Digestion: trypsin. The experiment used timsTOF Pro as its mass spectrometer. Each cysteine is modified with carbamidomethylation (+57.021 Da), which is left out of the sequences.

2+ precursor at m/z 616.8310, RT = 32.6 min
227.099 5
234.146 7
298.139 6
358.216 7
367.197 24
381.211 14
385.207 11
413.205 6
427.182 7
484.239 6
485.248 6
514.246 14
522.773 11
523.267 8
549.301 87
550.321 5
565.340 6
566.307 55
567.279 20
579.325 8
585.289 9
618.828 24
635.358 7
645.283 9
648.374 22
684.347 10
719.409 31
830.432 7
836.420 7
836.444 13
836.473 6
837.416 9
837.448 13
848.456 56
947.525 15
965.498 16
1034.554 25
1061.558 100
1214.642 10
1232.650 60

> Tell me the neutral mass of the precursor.
The neutral mass is 1231.647 Da, from (m/z − 1.00728) × 2.

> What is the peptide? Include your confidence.
TPSVEAVPAFSK, probability 99%

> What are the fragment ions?
234.15 y2, 381.21 y3, 549.30 y5, 648.37 y6, 719.41 y7, 848.46 y8, 947.53 y9, 1034.55 y10, 566.31 y11++, 385.21 b4, 514.25 b5, 585.29 b6, 684.35 b7, 830.43 y8-H2O, 367.20 b4-H2O, 567.28 b6-H2O, 1232.65 parent, 413.21 PSVE internal, 484.24 PSVEA internal

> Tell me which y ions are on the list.
y2, y3, y5, y6, y7, y8, y9, y10 and y11.

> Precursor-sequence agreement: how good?
m/z (calc) = 616.8297; error = +2.1 ppm.